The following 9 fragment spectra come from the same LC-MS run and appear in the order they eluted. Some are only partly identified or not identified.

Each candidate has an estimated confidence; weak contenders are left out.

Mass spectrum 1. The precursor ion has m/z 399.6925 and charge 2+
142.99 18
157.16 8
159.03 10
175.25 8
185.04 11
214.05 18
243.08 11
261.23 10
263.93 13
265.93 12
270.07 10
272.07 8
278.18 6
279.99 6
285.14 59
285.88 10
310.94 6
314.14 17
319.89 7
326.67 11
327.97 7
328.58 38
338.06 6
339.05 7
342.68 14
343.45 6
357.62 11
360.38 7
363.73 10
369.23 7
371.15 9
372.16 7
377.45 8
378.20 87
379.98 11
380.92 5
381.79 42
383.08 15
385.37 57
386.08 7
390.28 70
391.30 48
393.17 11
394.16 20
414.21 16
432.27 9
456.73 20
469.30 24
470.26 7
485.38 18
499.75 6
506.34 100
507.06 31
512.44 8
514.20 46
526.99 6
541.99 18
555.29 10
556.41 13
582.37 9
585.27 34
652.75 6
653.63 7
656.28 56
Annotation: b3 = 285.14 | y4 = 385.37 | y7 = 656.28 | y5 = 514.20 | y7++ = 328.58 | y6 = 585.27 | b2 = 214.05 | b1 = 142.99 | y3 = 314.14 | b4 = 414.21 | b6 = 556.41 | y2 = 243.08
Call: [Carbamyl]-VAAEAASH, highly likely
Calculated mass: 797.3668 Da
Stretches of unproven order: S7-H8

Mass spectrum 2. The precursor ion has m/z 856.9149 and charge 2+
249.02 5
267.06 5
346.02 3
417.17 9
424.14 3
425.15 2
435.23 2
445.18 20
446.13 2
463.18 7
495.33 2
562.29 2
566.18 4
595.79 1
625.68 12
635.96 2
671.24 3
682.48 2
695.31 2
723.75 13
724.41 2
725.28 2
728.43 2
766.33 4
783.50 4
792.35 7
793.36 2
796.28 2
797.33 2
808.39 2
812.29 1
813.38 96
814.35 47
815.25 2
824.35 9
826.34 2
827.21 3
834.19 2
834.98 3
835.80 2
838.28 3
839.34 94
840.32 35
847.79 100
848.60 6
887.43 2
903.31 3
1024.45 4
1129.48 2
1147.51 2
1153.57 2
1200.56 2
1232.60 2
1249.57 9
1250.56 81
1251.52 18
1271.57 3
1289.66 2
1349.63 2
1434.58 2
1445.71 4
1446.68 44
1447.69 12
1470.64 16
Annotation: parent-H2O++ = 847.79 | y11 = 1250.56 | y13 = 1446.68 | b4-H2O = 445.18 | y11 isotope = 1251.52 | y13++ = 723.75 | y13 isotope = 1447.69 | y11++ = 625.68 | b4 = 463.18 | y14++ = 792.35 | b2-H2O = 249.02 | b2 = 267.06 | y5 = 566.18 | y9 = 1024.45 | b12-H2O = 1271.57 | y3 = 424.14 | b6-H2O = 671.24 | b3-H2O = 346.02 | b10-H2O = 1129.48 | b13-H2O = 1434.58 | y4 = 495.33 | b12 = 1289.66 | y7 = 808.39 | a4 = 435.23 | y6 = 695.31 | b11-H2O = 1200.56 | b10 = 1147.51 | b4-H2O isotope = 446.13
Call: EHPVPESEIQ[Deamidated]AAYNK, almost certain
Calculated mass: 1711.8053 Da
Stretches of unproven order: P3-V4, P5-E6, S7-E8, Y13-K15

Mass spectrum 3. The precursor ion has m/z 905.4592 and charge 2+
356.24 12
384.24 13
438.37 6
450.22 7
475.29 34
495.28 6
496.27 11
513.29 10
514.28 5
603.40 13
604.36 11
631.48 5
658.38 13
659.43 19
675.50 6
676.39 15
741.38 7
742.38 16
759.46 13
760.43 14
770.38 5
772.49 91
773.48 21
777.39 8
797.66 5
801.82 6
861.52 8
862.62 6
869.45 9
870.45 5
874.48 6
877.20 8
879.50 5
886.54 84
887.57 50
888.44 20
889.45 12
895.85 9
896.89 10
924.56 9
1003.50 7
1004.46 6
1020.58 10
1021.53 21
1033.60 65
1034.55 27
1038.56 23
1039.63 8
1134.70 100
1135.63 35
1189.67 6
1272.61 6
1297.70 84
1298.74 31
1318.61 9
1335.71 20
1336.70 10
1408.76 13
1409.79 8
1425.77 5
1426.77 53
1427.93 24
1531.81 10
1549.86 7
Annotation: y10 = 1134.70 | y7 = 772.49 | y11 = 1297.70 | y8 = 886.54 | y9 = 1033.60 | y12 = 1426.77 | y8 isotope = 887.57 | y4 = 475.29 | y11 isotope = 1298.74 | y9 isotope = 1034.55 | y12 isotope = 1427.93 | b9 = 1038.56 | y7 isotope = 773.48 | b9-NH3 = 1021.53 | b12 = 1335.71 | b6-NH3 = 659.43 | b6 = 676.39 | b7-NH3 = 760.43 | b6-H2O or y6-NH3 = 658.38 | y12-H2O or a13 = 1408.76 | b7-H2O = 759.46 | b4 = 384.24 | a4 or y3-H2O = 356.24 | b5-NH3 = 496.27 | y5 = 604.36 | b12 isotope = 1336.70 | b9-H2O = 1020.58 | b5 = 513.29 | b14-H2O = 1531.81 | b8 = 924.56 | y8-NH3 = 869.45 | b12-NH3 = 1318.61 | b7 = 777.39 | b9 isotope = 1039.63 | b14 = 1549.86 | b11-NH3 = 1189.67 | y6 = 675.50 | b5-H2O = 495.28 | y13++ = 770.38 | y8-NH3 isotope = 870.45
Call: VGNIQ[Deamidated]YTFNPAETINK, highly likely
Calculated mass: 1808.8945 Da
Stretches of unproven order: V1-N3, T13-I14, N15-K16

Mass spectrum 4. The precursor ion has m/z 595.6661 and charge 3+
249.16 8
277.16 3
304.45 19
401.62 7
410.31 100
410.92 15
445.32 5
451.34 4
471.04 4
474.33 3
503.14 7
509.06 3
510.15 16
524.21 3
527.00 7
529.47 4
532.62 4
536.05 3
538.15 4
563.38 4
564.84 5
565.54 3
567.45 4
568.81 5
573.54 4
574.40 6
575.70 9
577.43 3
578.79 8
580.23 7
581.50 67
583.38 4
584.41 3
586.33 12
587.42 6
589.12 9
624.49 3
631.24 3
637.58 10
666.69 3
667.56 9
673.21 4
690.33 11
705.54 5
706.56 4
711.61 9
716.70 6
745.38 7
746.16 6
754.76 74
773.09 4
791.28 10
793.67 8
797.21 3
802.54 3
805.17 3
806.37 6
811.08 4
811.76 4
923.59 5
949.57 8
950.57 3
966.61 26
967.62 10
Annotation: y6++ = 410.31 | b8 = 966.61 | y4++ = 304.45 | b5 = 637.58 | b8 isotope = 967.62 | y13++ = 793.67 | b8-NH3 = 949.57 | y3 = 451.34 | b8-NH3 isotope = 950.57
Call: [Carbamyl]-RPNLLLTDPDRLYR, highly likely
Calculated mass: 1783.9693 Da
Stretches of unproven order: P2-L5, L6-D8, P9-D10, L12-R14

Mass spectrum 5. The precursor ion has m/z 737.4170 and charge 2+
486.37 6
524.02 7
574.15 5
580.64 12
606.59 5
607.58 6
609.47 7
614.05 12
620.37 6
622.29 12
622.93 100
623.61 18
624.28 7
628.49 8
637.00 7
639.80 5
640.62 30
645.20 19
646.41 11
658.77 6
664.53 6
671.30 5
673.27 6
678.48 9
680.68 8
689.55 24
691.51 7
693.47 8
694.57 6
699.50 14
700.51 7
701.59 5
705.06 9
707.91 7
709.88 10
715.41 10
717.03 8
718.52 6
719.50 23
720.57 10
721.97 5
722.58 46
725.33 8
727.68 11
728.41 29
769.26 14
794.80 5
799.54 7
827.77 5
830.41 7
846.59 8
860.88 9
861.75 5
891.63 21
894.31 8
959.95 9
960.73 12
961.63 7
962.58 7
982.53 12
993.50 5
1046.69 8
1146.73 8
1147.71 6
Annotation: parent-H2O++ = 728.41 | y6 = 699.50 | b6 = 628.49 | y7 = 846.59 | y6 isotope = 700.51 | y4-NH3 = 486.37
Call: LAAAWN[Deamidated]FPVDKLK, about even; else LAAAWNFPVDKLK isolated at M+1, less likely

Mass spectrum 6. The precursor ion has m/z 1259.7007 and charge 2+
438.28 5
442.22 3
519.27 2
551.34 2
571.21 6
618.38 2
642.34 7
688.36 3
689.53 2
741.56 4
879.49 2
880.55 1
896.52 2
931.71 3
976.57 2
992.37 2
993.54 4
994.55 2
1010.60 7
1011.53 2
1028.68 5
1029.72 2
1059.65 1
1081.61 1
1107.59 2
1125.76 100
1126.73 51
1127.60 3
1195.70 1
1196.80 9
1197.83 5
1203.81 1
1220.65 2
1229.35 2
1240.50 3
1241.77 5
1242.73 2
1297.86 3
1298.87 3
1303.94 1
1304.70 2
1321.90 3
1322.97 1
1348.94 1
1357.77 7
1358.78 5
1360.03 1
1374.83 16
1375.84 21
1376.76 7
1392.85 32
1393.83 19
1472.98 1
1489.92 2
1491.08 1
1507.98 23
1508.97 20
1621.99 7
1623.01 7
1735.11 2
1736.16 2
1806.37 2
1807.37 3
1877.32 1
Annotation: y11 = 1125.76 | y11 isotope = 1126.73 | b15 = 1392.85 | y15 = 1507.98 | b15-NH3 = 1375.84 | y15 isotope = 1508.97 | b15 isotope = 1393.83 | b15-H2O = 1374.83 | y12 = 1196.80 | y16 isotope = 1623.01 | y16 = 1621.99 | b11 = 1010.60 | b15-NH3 isotope = 1376.76 | y10 = 1028.68 | y12 isotope = 1197.83 | y4 = 438.28 | b11-NH3 = 993.54 | b14 = 1321.90 | y9 = 931.71 | y13 = 1297.86 | b5 = 442.22 | y13 isotope = 1298.87 | b12 = 1107.59 | b11 isotope = 1011.53 | b10 = 896.52 | b13 = 1220.65 | y17 = 1735.11 | b10-NH3 = 879.49 | b11-NH3 isotope = 994.55 | y10 isotope = 1029.72 | y17 isotope = 1736.16 | b14 isotope = 1322.97 | b10-NH3 isotope = 880.55
Call: AQNGAAQAALNPLTAPPPPSVLPPPK isolated at M+1, highly likely
Calculated mass: 2516.3751 Da
Stretches of unproven order: A1-A5, A6-A9, P18-L22, P23-K26

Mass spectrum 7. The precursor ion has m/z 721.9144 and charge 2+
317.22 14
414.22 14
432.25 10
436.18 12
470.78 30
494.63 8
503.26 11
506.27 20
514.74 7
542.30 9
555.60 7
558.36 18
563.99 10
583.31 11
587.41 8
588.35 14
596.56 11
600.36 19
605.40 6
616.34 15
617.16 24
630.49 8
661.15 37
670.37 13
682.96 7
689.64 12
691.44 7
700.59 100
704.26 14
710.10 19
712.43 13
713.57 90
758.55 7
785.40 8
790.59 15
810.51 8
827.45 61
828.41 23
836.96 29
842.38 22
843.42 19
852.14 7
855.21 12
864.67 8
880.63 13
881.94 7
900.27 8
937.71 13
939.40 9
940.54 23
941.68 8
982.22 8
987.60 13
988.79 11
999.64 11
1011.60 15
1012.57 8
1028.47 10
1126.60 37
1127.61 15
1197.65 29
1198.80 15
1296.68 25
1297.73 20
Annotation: b7 = 827.45 | b10 = 1126.60 | b8++ = 470.78 | b11 = 1197.65 | b12 = 1296.68 | b8 = 940.54 | b7 isotope = 828.41 | b12 isotope = 1297.73 | b5 = 600.36 | b11 isotope = 1198.80 | b9 = 1011.60 | b10 isotope = 1127.61 | y6 = 616.34 | y3 = 317.22 | y4-H2O or b7++ = 414.22 | y7-NH3 = 712.43 | y5 = 503.26 | y10 = 999.64 | b5-NH3 = 583.31 | y4 = 432.25 | b10++ = 563.99 | b8 isotope = 941.68 | b7-NH3 = 810.51 | b9 isotope = 1012.57
Call: [Carbamyl]-MLRGVNILADAVK, more likely than not

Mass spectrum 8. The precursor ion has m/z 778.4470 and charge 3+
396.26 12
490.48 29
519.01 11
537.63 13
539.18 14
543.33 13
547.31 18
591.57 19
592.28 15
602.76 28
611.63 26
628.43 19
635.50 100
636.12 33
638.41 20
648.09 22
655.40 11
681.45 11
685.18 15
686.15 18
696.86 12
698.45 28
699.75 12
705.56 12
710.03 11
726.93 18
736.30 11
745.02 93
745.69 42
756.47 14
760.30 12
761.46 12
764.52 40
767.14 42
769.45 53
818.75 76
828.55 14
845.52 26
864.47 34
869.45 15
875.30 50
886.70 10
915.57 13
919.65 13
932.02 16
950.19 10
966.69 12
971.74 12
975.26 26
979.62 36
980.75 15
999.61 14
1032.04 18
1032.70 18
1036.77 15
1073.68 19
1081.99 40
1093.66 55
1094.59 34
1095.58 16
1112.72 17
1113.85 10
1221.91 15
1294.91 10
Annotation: y15++ = 745.02 | y16++ = 818.75 | y11 = 1093.66 | y7 = 769.45 | y17++ = 875.30 | y21++ = 1081.99 | y9 = 979.62 | y11 isotope = 1094.59 | y8-H2O = 864.47 | y9++ = 490.48 | b6 = 698.45 | y19++ = 975.26 | b7 = 845.52 | y6 = 638.41 | y20++ = 1032.04 | y11++ = 547.31 | b10 = 1112.72 | y18++ = 932.02 | y10 = 1036.77 | y9 isotope = 980.75 | b9 = 999.61 | b6-NH3 = 681.45 | y10++ = 519.01 | b10 isotope = 1113.85
Call: [Carbamyl]-KVNSLIFPGIQGGPLMHVIAAK, highly likely
Calculated mass: 2332.3089 Da
Stretches of unproven order: P8-G9, P14-L15, H17-K22

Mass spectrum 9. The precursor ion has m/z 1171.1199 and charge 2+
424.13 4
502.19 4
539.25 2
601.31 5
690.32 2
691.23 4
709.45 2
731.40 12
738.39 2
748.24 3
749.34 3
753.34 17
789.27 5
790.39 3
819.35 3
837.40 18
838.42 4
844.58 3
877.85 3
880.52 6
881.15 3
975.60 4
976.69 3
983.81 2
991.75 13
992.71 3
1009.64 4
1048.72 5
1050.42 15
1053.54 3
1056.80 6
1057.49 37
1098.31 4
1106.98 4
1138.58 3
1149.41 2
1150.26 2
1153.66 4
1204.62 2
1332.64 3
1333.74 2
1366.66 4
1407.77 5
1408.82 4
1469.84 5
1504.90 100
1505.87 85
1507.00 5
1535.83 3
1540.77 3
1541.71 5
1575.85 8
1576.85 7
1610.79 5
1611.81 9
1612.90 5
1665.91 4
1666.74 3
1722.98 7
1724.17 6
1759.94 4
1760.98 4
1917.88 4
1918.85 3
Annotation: y13 = 1504.90 | y13 isotope = 1505.87 | b7 = 837.40 | y13++ = 753.34 | y6 = 731.40 | y14 = 1575.85 | y15 = 1722.98 | y14 isotope = 1576.85 | y15 isotope = 1724.17 | b14 = 1610.79 | y12 = 1407.77 | b5-H2O = 601.31 | b12-H2O = 1366.66 | y12 isotope = 1408.82 | b4-H2O = 502.19 | b7 isotope = 838.42 | b7-H2O = 819.35 | b6-H2O = 748.24 | y7 = 844.58 | a6 = 738.39
Call: QQ[Deamidated]DFVFAPPPQQLLPVTTWK, about even; else Q[Deamidated]QDFVFAPPPQQLLPVTTWK, less likely; else QQDFVFAPPPQQ[Deamidated]LLPVTTWK, less likely; else QQDFVFAPPPQ[Deamidated]QLLPVTTWK, less likely

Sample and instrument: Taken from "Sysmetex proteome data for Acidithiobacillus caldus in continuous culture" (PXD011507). Taxon: Acidithiobacillus caldus. Experimental condition: strain: DSM 8584; genome: GCF_000175575.2; setting: axenic continuous culture, 38 °C; medium: Mackintosh basal salt medium with 5 mM potassium tetrathionate, pH 2.0. Protease: trypsin. Which instrument and fragmentation? LTQ Orbitrap Elite and CID. MS2 resolution: low (0.5 m/z tolerance).